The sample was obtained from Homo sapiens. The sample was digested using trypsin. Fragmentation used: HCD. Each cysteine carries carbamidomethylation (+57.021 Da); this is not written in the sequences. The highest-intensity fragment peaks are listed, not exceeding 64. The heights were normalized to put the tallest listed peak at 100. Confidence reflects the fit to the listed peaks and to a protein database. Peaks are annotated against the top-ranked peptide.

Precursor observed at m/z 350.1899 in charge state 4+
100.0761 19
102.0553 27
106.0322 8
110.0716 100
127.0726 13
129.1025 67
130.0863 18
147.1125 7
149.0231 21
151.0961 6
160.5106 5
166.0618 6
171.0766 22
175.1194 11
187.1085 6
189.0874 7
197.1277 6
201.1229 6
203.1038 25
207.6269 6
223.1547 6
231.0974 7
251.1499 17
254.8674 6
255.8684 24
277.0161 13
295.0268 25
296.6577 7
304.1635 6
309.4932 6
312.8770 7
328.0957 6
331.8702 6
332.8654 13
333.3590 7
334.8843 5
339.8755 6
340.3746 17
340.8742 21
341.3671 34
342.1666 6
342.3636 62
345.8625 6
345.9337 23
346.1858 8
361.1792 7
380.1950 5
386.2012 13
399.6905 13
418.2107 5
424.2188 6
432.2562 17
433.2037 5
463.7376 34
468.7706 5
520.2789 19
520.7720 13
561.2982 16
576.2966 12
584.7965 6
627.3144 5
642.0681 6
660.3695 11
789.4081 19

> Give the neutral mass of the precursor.
That works out to 1396.730 Da: (m/z − 1.00728) × 4.

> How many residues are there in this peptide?
Residues: 11.

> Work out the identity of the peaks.
  147.1125 y1
  432.2562 y3
  561.2982 y4
  660.3695 y5
  789.4081 y6
  463.7376 y7²⁺
  309.4932 y7³⁺
  520.2789 y8²⁺
  584.7965 y9²⁺
  129.1025 y1-H2O
  130.0863 y1-NH3
  207.6269 y3-H2O²⁺
  386.2012 y6-H2O²⁺
  342.1666 b3-NH3
  296.6577 b5-NH3²⁺
  361.1792 b6-NH3²⁺
  345.9337 precursor-NH3⁴⁺
  380.1950 ELH internal
  102.0553 imm. E
  110.0716 imm. H
  346.1858 precursor-NH3⁴⁺ iso1

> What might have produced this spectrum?
KTELHEVEERK
Certainty: 99%